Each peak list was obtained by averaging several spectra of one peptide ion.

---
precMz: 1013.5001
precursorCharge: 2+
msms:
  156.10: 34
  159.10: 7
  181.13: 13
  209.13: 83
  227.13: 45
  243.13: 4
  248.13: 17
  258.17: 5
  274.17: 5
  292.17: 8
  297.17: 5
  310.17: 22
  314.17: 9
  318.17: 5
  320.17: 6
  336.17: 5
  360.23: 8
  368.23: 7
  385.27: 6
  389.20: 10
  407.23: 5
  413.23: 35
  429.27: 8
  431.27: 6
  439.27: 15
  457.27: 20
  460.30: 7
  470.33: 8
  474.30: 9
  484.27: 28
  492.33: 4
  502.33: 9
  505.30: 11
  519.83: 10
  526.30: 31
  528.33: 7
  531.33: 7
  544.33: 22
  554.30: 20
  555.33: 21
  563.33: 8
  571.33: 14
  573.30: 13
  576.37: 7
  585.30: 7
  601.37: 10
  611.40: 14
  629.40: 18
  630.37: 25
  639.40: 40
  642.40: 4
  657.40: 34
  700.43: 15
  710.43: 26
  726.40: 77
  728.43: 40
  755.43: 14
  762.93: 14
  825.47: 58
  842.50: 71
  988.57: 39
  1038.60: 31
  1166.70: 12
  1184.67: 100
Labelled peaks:
- y11, 1184.67
- b2, 209.13
- y7, 726.40
- b8, 842.50
- y8, 825.47
- y2, 227.13
- b6-H2O, 639.40
- b7, 728.43
- y9, 988.57
- y3, 413.23
- y1, 156.10
- b6, 657.40
- b5-H2O, 526.30
- b10, 1038.60
- y4, 484.27
- b7-H2O, 710.43
- b5, 544.33
- b3, 310.17
- y5, 555.33
- b4, 457.27
- a6, 629.40
- b4-H2O, 439.27
- a7, 700.43
- a2, 181.13
- b11 2+, 601.37
- b10 2+, 519.83
- a4, 429.27
- b9 2+, 470.33
- b3-H2O, 292.17
- imm. W, 159.10
Call: HATFSIANPVYVGNAAWAH, probability 99%
Mods: none; Formula: C94H132N26O25; Matched intensity: 76%; From protein: NADPH-dependent 3-keto-steroid reductase Hsd3b5 (Hsd3b5, P27364); Residues: 215-233

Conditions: The biological source of the sample is Rattus norvegicus. Frag. method: CID. Fragment masses are of low resolution, good to about 0.5 m/z.